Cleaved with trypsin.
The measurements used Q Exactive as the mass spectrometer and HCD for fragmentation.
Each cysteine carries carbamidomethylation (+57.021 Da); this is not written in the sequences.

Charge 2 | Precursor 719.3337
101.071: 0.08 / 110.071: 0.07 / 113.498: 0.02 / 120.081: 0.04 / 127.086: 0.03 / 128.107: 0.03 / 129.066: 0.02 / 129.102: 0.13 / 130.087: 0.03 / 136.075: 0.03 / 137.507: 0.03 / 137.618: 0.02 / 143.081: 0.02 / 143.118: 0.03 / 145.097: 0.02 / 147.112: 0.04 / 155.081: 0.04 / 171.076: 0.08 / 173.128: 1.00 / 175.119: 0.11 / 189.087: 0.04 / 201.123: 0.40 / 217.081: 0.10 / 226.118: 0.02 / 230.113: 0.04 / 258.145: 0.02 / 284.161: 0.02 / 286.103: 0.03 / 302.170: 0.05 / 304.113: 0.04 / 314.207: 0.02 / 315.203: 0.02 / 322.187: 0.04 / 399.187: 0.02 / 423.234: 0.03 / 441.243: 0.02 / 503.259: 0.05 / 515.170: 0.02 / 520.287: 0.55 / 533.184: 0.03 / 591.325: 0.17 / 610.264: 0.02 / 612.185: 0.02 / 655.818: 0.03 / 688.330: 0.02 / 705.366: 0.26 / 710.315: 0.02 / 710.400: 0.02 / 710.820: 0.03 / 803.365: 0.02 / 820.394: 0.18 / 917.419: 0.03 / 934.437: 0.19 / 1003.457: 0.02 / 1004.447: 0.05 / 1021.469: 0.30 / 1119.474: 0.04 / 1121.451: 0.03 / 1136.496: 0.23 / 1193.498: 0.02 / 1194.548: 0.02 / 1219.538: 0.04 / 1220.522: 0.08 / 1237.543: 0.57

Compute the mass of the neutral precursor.
1436.653 Da, found by subtracting 1.00728 from the m/z and multiplying the difference by 2.

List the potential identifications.
TVTDSNDNAPTFR
Conf.: firm
Not ruled out: nothing close

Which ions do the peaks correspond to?
175.119,y1
322.187,y2
423.234,y3
520.287,y4
591.325,y5
705.366,y6
820.394,y7
934.437,y8
1021.469,y9
1136.496,y10
1237.543,y11
201.123,b2
302.170,b3
503.259,y4-NH3
803.365,y7-NH3
1003.457,y9-H2O
1004.447,y9-NH3
1119.474,y10-NH3
1219.538,y11-H2O
1220.522,y11-NH3
610.264,y11-H2O^2
284.161,b3-H2O
399.187,b4-H2O
173.128,a2
710.820,precursor-NH3^2
189.087,TD-CO internal
217.081,TD internal
286.103,TDS-H2O internal
304.113,TDS internal
120.081,Imm-F